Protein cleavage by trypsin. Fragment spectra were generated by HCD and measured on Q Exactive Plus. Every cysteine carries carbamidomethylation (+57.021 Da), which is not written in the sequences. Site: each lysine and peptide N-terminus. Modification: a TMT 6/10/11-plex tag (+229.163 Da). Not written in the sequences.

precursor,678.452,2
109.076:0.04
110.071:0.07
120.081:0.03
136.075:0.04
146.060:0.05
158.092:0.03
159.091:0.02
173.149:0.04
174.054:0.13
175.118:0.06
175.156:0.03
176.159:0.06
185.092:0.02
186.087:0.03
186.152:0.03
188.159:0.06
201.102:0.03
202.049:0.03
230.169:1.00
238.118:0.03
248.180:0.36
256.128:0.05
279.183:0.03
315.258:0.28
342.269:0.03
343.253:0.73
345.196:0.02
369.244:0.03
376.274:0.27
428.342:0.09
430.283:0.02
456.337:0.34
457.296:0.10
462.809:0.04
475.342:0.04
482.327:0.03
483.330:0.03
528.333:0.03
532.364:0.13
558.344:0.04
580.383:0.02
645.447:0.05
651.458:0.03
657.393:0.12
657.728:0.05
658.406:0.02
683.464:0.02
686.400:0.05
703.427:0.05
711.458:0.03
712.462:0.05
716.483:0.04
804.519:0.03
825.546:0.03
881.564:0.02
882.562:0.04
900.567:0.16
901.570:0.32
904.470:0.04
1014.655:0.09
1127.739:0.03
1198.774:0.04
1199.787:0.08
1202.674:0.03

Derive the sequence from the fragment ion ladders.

For the precursor at m/z 678.452 in charge state 2+, the neutral mass is 1354.889 Da.

From a start of water plus a proton (19.018), the y ions read from the C-terminal end:
y1 376.274: +357.256 = K(+229.16)
y2 475.342: +99.068 = V
y3 532.364: +57.022 = G
y4 645.447: +113.083 = L/I
y5 716.483: +71.036 = A
y7 900.567: +184.084 = a gap consistent with P + S
End of the y ladder to MH+: 455.33 = a gap consistent with L/I + L/I, after taking off the terminal +229.16

b series (read from the N-terminus; start 1.007, a proton):
b1 343.253: +342.246 = L/I with the terminal +229.16
b2 456.337: +113.084 = L/I
b? 711.458: +255.121 = unidentified residues
b? 881.564: +170.106 = a gap consistent with A + V, or G + L/I
The last b ion falls 456.32 short of MH+ minus water, which corresponds to a gap consistent with K(+229.16) + V

Together the steps give LL{184.084}ALGVK, with each open stretch written as its mass. Read L as L or I.

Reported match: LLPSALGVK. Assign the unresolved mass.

PS weighs 184.085, for the gap of 184.084.
Its calculated mass is 1354.895 Da, and the precursor gives 1354.889.

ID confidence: confident
Annotation: whole tag = 230.169 | b1 = 343.253 | b2 = 456.337 | a1 = 315.258 | y1 = 376.274 | y7 = 900.567 | y3 = 532.364 | a2 = 428.342 | y4 = 645.447 | PSA internal = 256.128 | y2 = 475.342 | y7-H2O = 882.562 | y5 = 716.483 | PSA-H2O internal = 238.118 | b5 = 711.458 | b7 = 881.564 | a5 = 683.464